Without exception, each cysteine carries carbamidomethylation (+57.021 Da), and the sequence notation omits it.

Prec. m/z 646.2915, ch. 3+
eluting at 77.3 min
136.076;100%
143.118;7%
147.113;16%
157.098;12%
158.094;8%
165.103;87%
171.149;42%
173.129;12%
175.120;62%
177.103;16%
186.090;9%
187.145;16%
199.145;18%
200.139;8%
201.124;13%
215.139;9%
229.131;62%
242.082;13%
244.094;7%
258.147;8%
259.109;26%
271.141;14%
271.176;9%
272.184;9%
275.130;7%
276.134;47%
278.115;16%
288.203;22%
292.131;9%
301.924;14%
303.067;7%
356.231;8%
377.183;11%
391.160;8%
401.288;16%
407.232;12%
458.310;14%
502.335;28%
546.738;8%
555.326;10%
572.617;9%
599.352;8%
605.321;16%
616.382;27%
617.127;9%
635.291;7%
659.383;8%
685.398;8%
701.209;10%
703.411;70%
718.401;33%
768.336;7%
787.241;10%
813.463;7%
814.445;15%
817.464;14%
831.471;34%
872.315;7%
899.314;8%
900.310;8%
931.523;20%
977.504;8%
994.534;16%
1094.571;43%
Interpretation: FQDGDLTLYQSNTILR + an iron(III) ion in place of three protons (+52.911 Da) (site open)
Certainty: fairly confident, 90%
Protein match: Glutathione S-transferase P (GSTP1, P09211) | Residues: 56-71 | Taxon: Homo sapiens | Precursor neutral mass: 1935.853 Da
Assigned peaks:
ion	m/z
y1	175.120
y2	288.203
y3	401.288
y4	502.335
y5	616.382
y6	703.411
y7	831.471
y8	994.534
b2	276.134
b3	391.160
y1-NH3	158.094
y2-NH3	271.176
y5-NH3	599.352
y6-H2O	685.398
y7-H2O	813.463
y7-NH3	814.445
y7-H2O++	407.232
y8-NH3	977.504
b2-NH3	259.109
internal-LT-CO	187.145
internal-LT	215.139
internal-QD	244.094
internal-YQ	292.131
immonium Y	136.076

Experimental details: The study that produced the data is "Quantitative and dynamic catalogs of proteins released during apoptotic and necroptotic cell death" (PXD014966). Sample species: Homo sapiens. Sample conditions: treatment: vehicle (DMSO); time: 7 h; method: label-free. Digestion of the proteins employed trypsin. Fragmentation used: HCD.